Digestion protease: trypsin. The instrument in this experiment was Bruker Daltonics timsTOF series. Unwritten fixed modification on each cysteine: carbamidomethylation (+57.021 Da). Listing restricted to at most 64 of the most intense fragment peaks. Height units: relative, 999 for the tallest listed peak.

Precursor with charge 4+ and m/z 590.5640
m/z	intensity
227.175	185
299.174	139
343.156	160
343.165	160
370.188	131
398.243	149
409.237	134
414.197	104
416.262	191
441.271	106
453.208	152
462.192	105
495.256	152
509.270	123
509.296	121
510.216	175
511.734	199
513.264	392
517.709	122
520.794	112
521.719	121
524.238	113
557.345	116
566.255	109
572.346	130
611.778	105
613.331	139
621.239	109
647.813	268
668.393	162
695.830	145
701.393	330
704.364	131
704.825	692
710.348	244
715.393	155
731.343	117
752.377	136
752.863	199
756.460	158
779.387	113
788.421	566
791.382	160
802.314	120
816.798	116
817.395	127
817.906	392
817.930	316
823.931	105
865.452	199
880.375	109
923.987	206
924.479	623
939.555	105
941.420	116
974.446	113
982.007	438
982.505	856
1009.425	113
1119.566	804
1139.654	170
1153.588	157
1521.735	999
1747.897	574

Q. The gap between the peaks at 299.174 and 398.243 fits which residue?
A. Peak-to-peak difference 99.069; matches valine (V), residue mass 99.068.

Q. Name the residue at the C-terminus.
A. R = arginine.

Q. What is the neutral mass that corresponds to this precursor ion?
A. 2358.227 Da, the result of (m/z minus 1.00728) times 4.

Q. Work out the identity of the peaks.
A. {"416.262": "y3 +LQR", "572.346": "y5 +GV", "701.393": "y6 +E", "788.421": "y7 +S", "982.505": "y9 +GH", "1119.566": "y10 +H", "704.825": "y13++ +DSS", "1521.735": "y14 +I", "817.906": "y15++ +L", "1747.897": "y16 +L", "923.987": "y17++ +V", "299.174": "b4", "398.243": "b5 +V", "513.264": "b6 +D", "695.830": "y13-H2O++", "752.377": "y14-H2O++", "752.863": "y14-NH3++", "865.452": "y16-H2O++", "495.256": "b6-H2O", "227.175": "internal LL", "441.271": "internal DVLL"}

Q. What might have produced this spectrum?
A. VAAGVDVLLIDSSHGHSEGVLQR (prob. 0.99)

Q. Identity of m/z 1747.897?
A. The ion y16 gives the peak at m/z 1747.897; it corresponds to the last 16 residues (LLIDSSHGHSEGVLQR), charge 1+.